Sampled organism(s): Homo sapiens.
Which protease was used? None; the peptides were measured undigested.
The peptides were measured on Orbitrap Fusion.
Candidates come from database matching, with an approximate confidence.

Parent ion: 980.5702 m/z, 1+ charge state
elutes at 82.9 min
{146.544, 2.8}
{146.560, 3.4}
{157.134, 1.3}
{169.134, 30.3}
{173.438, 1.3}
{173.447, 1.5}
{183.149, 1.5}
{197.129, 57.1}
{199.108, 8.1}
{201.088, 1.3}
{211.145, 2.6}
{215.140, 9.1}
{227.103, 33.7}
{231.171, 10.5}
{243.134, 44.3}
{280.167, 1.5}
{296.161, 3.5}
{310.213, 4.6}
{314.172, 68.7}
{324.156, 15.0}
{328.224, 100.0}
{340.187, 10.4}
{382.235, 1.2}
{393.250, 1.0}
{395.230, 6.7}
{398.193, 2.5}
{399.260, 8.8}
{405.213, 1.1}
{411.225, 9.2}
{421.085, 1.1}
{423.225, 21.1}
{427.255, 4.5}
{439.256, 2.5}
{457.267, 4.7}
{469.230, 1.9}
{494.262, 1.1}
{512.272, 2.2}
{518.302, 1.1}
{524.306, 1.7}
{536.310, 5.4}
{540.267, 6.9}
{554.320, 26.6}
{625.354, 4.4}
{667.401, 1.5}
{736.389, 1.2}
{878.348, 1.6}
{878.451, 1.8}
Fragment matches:
mz,ion
231.171,y2 +VI
328.224,y3 +P
457.267,y4 +E
554.320,y5 +P
667.401,y6 +L
243.134,b2 +LE
314.172,b3 +A
427.255,b4 +L
524.306,b5 +P
310.213,y3-H2O
439.256,y4-H2O
536.310,y5-H2O
215.140,a2
399.260,a4
169.134,int(PV-CO)
183.149,int(LP-CO)
197.129,int(PV)
199.108,int(PE-CO)
201.088,int(EA)
211.145,int(LP)
227.103,int(PE)
324.156,int(PEP)
340.187,int(LPE)
411.225,int(EALP)
423.225,int(PEPV)
Possible peptides:
  LEALPEPVI, very strong
Modifications: none | Intensity explained: 90% | Cleavages seen: 6 of 8 | Organism: Homo sapiens | Order not shown by the fragments: L1-E2, V8-I9